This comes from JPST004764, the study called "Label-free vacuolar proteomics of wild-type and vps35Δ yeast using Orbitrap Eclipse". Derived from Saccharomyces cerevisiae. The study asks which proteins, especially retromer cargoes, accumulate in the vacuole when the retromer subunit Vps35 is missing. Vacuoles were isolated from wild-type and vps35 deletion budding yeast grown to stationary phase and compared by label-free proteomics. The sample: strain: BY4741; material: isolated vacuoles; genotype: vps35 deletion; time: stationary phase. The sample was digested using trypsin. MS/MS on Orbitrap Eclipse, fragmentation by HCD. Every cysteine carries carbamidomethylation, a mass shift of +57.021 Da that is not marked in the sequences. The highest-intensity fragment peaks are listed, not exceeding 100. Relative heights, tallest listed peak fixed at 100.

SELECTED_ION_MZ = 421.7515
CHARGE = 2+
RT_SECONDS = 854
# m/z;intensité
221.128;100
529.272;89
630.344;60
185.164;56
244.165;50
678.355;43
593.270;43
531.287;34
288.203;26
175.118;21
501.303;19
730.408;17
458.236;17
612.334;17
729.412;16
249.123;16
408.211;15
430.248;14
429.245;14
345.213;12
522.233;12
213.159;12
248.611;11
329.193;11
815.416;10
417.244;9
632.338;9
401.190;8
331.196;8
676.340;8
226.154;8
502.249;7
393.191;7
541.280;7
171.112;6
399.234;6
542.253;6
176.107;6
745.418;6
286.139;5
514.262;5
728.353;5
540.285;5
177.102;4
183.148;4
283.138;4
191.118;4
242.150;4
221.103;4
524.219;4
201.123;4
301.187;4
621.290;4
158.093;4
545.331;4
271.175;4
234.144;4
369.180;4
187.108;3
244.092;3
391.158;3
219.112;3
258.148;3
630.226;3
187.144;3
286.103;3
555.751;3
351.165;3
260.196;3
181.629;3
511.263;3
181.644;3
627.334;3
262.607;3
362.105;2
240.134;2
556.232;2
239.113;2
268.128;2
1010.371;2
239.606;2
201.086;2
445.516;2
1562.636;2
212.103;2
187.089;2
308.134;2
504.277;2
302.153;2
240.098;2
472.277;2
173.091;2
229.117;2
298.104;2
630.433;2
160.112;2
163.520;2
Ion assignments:
| m/z | ion |
|---|---|
| 244.165 | y_2 |
| 345.213 | y_3 |
| 501.303 | y_5 |
| 630.344 | y_6 |
| 729.412 | y_7 |
| 213.159 | b_2 |
| 226.154 | y_2-H2O |
| 242.150 | y_5-H2O++ |
| 612.334 | y_6-H2O |
| 185.164 | a_2 |
| 268.128 | internal-VEG-H2O |
| 286.139 | internal-VEG |
Interpretation: LVEGVTPK
Estimated probability: 0.95
Modified residues: none
Formula: C38H67N9O12
Monoisotopic mass: 841.4909 Da
Backbone bonds with an ion: 5 of 7
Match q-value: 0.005
Precursor neutral mass: 841.488 Da
Order not fixed by the main ion series: G4-V5, P7-K8